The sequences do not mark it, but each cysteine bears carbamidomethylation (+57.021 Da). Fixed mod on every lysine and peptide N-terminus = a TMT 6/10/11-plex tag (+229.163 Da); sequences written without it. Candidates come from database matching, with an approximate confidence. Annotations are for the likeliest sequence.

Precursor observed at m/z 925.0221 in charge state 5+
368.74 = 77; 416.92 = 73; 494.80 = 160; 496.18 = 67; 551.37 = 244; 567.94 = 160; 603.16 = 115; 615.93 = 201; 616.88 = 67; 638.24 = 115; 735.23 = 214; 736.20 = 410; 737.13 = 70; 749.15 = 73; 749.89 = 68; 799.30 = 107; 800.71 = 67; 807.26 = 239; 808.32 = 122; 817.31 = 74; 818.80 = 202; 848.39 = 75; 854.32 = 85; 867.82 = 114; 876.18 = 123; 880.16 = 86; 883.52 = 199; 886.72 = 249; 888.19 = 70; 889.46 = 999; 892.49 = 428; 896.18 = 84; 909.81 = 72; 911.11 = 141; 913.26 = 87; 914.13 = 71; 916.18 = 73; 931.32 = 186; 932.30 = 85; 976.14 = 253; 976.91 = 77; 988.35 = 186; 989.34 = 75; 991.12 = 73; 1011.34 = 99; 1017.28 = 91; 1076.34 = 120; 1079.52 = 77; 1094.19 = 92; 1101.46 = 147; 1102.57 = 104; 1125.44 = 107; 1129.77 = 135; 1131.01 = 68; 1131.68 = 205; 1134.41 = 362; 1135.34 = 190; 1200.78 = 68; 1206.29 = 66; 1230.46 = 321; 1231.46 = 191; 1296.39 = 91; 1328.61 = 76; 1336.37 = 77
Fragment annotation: none made
Possible peptides: none found
Neutral mass: 4620.074 Da

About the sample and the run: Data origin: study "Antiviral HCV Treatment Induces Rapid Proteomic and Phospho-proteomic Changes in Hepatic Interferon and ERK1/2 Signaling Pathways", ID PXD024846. Species sampled: Homo sapiens. Sample conditions: material: liver biopsy; clinical group: chronic hepatitis C virus infection; treatment: before and after direct-acting antiviral therapy mixed in TMT plex. Data were collected on Orbitrap Fusion. Fragments were measured at unit resolution, so match them within 0.5 m/z.